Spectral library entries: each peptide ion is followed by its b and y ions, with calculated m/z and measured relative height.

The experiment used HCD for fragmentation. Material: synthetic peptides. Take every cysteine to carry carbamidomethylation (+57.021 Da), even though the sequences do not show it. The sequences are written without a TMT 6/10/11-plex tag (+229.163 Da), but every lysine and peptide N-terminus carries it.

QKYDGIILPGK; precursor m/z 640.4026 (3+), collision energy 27
695.429|100 b8^2+
530.350|79 y3
638.887|66 b7^2+
497.292|51 b4^2+
582.345|32 b6^2+
643.434|19 y4
265.679|14 y3^2+
926.624|11 y7
756.518|8 y5
322.221|5 y4^2+
376.276|5 y1
433.297|4 y2
525.803|4 b5^2+
439.779|2 b3^2+
781.490|2 y10^2+
1276.767|2 b7
1389.851|2 b8
358.247|1 b2^2+

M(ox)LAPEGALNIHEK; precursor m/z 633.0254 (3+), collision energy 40
505.318|100 y2
642.377|88 y3
376.276|66 y1
561.327|65 b3
321.692|49 y3^2+
915.481|33 b7
844.444|26 b6
490.290|19 b2
755.461|16 y4
869.504|14 y5
377.206|13 b1
787.422|7 b5
1142.608|5 b9
378.234|4 y4^2+
435.256|4 y5^2+
491.798|4 y6^2+
668.875|4 y10^2+
982.588|4 y6
1028.565|4 b8
1336.742|3 y10
555.827|2 y8^2+
1110.647|2 y8
527.316|1 y7^2+
704.393|1 y11^2+

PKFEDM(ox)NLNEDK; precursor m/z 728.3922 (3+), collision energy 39
538.313|100 b5^2+
376.276|63 y1
734.388|32 y4
491.303|23 y2
620.345|19 y3
480.800|17 b4^2+
668.852|13 b7^2+
847.472|10 y5
342.744|9 b2^2+
1075.619|7 b5
416.278|6 b3^2+
611.831|6 b6^2+
961.515|5 y6
684.481|3 b2
960.592|3 b4
725.394|2 b8^2+
782.416|2 b9^2+
831.549|2 b3
904.451|1 b11^2+

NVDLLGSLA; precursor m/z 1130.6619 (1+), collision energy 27
784.477|100 b5
558.308|78 b3
671.393|59 b4
928.530|54 b7
1041.614|54 b8
841.498|36 b6
443.282|24 b2
344.213|13 b1

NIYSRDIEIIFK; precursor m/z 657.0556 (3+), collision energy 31
523.344|100 y2
610.827|100 b8^2+
489.764|50 b6^2+
636.428|50 y3

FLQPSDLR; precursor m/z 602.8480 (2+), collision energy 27
288.203|100 y2
917.493|41 b6
618.381|15 b3
175.119|7 y1
377.239|5 b1
490.323|5 b2
587.315|4 y5
828.457|3 y7
1030.577|2 b7
715.373|1 y6
802.466|1 b5